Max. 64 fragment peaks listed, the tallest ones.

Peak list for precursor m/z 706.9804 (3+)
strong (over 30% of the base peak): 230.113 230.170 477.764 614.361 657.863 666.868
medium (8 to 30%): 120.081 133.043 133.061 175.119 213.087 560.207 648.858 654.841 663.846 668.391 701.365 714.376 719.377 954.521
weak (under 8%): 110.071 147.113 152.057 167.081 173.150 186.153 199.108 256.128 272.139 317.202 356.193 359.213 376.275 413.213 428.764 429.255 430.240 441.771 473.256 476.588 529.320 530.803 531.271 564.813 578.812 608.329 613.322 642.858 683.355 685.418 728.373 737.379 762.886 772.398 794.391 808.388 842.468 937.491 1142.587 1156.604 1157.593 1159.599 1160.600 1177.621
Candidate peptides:
  (tmt)-EGLRPGDTTS(ph)TFC(cam)GTPN, leaning, 80%
  (tmt)-EGLRPGDTTST(ph)FC(cam)GTPN, doubtful, 10%
Source protein: Protein kinase C iota type (PRKCI, P41743)
Protein positions: 402-418
Species: Homo sapiens
Assigned peaks, assuming the first: 120.08: F immonium, 133.04: C(cam) immonium, 133.06: y1, 213.09: y2-NH3, 230.11: y2, 230.17: tag ion, 256.13: int(GTP), 359.21: b1, 477.76: b7(2+), 529.32: b3, 578.81: b9(2+), 613.32: b10-H3PO4(2+), 663.85: b11-H3PO4(2+), 668.39: b4-NH3, 685.42: b4, 737.38: b12-H3PO4(2+), 937.49: b7-NH3, 954.52: b7

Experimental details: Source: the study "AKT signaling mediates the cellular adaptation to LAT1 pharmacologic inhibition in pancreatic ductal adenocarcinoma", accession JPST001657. Biological source: Homo sapiens. Proteins were digested with trypsin. Acquired on Q Exactive.